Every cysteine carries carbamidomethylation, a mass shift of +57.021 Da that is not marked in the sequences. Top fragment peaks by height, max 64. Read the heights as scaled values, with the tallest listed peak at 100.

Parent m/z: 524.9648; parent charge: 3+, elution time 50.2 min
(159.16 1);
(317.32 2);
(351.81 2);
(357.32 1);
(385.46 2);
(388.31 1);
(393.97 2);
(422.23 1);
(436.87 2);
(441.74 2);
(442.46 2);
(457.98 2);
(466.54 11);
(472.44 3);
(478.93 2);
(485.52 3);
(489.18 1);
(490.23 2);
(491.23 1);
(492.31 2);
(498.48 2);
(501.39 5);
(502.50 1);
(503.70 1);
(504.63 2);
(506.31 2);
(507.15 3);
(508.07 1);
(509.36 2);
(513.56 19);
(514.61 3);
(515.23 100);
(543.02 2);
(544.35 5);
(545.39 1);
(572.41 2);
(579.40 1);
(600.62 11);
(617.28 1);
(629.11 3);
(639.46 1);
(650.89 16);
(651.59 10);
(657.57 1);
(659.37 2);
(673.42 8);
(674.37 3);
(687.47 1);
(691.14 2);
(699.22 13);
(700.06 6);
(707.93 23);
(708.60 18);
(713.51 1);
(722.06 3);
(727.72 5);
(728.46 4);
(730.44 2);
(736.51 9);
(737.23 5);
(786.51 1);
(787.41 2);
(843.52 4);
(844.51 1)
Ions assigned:
mz,ion
393.97,y7^2
466.54,y13-H2O^3
515.23,b10^2
543.02,y10^2
544.35,y5
545.39,y5 13C
572.41,b11^2
600.62,y11^2
629.11,b12^2
650.89,y12^2
673.42,y6
674.37,y6 13C
699.22,y13-H2O^2 or y13-NH3^2
707.93,y13^2
736.51,y14^2
787.41,b8
843.52,y8
844.51,y8 13C
Possible peptides:
- TGNTDKLGLENIGLK 99%
Mods: none | Molecular formula: C67H117N19O24 | Monoisotopic mass: 1571.8519 Da | Precursor error: +13.1 ppm | Explained intensity: 61% | Backbone bonds with an ion: 11 of 14 | Order not shown by the fragments: K6-L7, G13-K15

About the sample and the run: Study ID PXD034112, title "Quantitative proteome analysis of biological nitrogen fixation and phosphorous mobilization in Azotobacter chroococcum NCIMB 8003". Sample details: organism: Azotobacter chroococcum; strain: NCIMB 8003; material: cells. Enzymatic digestion was performed using trypsin. Acquisition details: instrument Orbitrap Fusion, fragmentation CID. Low-resolution MS/MS; allow 0.5 m/z on fragment masses.